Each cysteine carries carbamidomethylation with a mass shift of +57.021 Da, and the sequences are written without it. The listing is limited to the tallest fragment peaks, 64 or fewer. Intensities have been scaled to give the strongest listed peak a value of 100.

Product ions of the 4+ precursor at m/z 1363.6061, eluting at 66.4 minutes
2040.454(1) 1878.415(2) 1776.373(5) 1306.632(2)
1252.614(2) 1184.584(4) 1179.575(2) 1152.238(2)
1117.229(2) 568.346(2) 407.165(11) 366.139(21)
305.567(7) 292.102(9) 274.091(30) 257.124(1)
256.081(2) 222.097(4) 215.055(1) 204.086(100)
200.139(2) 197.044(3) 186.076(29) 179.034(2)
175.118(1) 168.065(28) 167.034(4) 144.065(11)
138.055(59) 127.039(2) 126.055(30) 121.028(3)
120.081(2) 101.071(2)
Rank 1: unidentified

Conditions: In terms of species, the sample is from Mus musculus. Sample details: treatment: pulsed SILAC heavy lysine diet. Proteolytic enzyme: trypsin. MS2 fragmentation method: HCD.